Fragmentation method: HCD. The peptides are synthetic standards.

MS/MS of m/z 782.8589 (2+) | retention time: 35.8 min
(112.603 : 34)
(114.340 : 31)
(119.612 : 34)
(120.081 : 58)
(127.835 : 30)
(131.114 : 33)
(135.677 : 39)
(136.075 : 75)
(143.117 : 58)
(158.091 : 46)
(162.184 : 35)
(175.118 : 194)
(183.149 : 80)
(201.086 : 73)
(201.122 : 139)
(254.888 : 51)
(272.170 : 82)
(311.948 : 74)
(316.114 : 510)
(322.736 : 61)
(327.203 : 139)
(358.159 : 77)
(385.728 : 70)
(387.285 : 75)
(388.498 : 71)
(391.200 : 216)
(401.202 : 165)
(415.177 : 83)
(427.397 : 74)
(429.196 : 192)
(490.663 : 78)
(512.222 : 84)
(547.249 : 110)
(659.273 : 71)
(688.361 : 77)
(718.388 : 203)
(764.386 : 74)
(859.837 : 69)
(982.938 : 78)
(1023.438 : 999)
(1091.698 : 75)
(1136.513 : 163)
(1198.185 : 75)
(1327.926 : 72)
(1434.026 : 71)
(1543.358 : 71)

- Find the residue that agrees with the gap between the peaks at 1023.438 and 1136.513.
  It works out to 113.075, which fits leucine or isoleucine (L/I) (residue mass 113.084).

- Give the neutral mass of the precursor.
  M = (m/z − 1.00728) × 2 = 1563.703 Da.

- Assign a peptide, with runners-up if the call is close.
  AEDILPTYDQEDR [99%]

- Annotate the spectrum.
  y1 (175.118) | y4 (547.249) | y8 (1023.438) | y8++ (512.222) | y9 (1136.513) | b2 (201.086) | b3 (316.114) | b4 (429.196) | y1-NH3 (158.091) | a4 (401.202) | int(EDI) (358.159) | Imm-Y (136.075)